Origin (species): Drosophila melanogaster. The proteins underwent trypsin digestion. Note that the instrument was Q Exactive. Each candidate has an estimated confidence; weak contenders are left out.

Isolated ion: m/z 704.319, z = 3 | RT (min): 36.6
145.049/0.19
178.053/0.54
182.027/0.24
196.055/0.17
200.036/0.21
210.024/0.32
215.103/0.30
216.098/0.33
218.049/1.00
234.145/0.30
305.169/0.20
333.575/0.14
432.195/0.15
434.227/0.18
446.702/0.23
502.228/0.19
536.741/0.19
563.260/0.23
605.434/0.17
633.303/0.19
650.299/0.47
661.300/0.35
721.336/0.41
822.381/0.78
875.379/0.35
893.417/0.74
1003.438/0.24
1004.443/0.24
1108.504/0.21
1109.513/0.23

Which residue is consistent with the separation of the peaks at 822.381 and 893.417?
The gap comes to 71.036. The residue that fits is alanine (A), residue mass 71.037.

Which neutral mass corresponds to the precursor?
Applying (m/z − 1.00728) × 3 yields 2109.935 Da.

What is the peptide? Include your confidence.
VDDGKSSDAQSQATASEAESK
Assignment confidence: secure, 99%
Next best: none close

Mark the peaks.
y8 = 822.381; y9 = 893.417; y6 = 650.299; y7 = 721.336; b9 = 875.379; int(QS) = 216.098; b2 = 215.103; y2 = 234.145; y10-NH3 = 1004.443; b10 = 1003.438; y5 = 563.260; y11 isotope = 1109.513; y11 = 1108.504; b11-H2O²⁺ = 536.741; b10²⁺ = 502.228; y4 = 434.227

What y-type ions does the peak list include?
y2, y4, y5, y6, y7, y8, y9 and y11.

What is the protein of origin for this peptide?
Opsin Rh1 (ninaE, P06002), residues 352 to 372.

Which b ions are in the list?
b2, b9 and b10.

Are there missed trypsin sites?
1, namely after K5.